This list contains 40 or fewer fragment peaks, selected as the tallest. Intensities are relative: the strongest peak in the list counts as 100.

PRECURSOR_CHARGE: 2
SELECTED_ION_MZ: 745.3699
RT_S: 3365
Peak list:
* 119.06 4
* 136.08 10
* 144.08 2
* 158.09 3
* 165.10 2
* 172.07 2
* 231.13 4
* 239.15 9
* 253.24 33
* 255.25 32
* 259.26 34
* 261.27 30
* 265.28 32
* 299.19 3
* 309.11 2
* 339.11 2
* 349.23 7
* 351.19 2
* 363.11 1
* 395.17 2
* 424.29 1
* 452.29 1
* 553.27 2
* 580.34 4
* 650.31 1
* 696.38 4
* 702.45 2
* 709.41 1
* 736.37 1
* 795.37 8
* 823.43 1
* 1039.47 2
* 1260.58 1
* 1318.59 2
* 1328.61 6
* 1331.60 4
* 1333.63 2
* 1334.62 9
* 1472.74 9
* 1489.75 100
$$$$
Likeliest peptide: (+304.21)-FQDQNGGYTR, probable, 90%
Mods: a TMTpro tag on the N-terminus | Calculated monoisotopic mass: 1488.7282 Da | Error: -2.0 ppm | Cleavages seen: 5 of 9 | Observed mass: 1488.725 Da | Stretches of unproven order: G6-R10
Ions assigned:
136.08 Y immonium
158.09 y1-NH3
424.29 a1
452.29 b1
553.27 y5
580.34 b2
736.37 p-H2O(2+)
795.37 y7
823.43 b4

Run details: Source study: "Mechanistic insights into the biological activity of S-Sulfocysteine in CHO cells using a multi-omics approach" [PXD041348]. The sample comes from Cricetulus griseus. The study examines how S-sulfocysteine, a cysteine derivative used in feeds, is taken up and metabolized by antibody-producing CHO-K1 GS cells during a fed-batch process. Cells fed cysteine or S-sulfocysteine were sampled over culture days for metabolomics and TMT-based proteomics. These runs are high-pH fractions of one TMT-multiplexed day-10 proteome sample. Conditions of this sample: run type: fraction series; strain: CHO-K1 GS; material: cells; extract: tryptic peptides, high pH reversed-phase fraction; fraction: fraction 2. The enzyme used for digestion was trypsin. Acquired on timsTOF Pro.